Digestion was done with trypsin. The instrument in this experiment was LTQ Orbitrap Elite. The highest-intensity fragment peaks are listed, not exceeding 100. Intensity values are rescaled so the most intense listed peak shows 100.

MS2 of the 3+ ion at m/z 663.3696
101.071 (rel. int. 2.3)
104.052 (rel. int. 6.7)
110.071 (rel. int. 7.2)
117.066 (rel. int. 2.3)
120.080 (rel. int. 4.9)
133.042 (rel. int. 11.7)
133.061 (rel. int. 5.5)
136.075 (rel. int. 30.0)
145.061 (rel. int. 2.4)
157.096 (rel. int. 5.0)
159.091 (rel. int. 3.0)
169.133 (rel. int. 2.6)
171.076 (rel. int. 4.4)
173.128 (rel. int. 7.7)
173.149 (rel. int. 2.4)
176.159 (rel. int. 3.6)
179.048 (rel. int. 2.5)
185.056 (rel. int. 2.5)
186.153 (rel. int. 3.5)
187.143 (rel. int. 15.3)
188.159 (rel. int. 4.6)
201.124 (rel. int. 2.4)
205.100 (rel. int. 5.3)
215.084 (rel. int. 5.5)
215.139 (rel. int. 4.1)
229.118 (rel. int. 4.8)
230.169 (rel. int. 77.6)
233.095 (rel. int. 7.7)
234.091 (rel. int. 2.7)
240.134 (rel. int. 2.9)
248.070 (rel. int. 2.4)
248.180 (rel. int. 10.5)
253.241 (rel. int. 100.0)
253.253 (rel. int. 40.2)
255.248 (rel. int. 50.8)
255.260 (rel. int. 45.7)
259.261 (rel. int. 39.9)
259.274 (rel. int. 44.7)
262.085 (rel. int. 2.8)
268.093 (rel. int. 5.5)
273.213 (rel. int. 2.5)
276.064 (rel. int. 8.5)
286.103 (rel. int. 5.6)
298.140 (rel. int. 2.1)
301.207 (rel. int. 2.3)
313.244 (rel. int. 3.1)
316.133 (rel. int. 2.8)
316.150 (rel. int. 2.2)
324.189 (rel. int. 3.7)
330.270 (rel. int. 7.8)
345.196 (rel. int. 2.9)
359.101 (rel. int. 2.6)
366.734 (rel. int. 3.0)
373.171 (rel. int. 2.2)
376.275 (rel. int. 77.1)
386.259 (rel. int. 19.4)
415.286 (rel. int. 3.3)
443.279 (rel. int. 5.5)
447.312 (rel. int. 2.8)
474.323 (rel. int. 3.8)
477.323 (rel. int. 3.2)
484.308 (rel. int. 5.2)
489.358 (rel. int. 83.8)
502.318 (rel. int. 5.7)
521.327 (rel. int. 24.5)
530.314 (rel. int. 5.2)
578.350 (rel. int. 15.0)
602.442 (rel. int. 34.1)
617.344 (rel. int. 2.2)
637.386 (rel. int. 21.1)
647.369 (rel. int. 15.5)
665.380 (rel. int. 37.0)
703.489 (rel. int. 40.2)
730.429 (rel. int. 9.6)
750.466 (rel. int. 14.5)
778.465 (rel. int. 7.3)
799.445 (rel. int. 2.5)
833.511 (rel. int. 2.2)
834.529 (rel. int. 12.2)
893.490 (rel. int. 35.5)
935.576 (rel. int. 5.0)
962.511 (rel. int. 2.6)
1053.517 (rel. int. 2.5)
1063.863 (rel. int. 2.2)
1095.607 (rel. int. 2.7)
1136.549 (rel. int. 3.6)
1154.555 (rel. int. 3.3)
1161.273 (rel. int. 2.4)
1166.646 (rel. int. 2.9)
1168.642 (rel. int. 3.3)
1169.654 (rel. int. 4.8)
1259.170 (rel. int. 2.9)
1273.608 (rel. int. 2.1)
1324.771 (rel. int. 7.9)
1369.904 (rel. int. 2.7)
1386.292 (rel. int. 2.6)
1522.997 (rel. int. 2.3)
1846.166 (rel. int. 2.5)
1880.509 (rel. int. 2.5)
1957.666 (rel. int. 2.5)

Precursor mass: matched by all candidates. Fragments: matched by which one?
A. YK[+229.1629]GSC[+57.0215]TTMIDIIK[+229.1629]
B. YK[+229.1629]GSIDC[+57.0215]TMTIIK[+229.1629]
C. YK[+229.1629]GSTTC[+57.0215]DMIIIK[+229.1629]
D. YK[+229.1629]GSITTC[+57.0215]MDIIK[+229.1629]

It is B, YK[+229.1629]GSIDC[+57.0215]TMTIIK[+229.1629]. Totals of matched b and y ions: 6 for A, 13 for B, 6 for C and 7 for D.

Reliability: 99%
Peak labels: 489.358 y2; 230.169 cleaved tag; 376.275 y1; 703.489 y4; 665.380 b4; 893.490 b6; 602.442 y3; 136.075 imm(Y); 521.327 b2; 637.386 a4; 647.369 b4-H2O; 578.350 b3; 750.466 a5; 834.529 y5; 133.042 imm(C(cam)); 778.465 b5; 104.052 imm(M); 502.318 internal K[+229.1629]GS; 484.308 internal K[+229.1629]GS-H2O; 935.576 y6; 324.189 b4-H2O++; 1136.549 b8-H2O; 1095.607 y7; 1053.517 b7; 316.150 internal SID; 373.171 internal GSID; 298.140 internal SID-H2O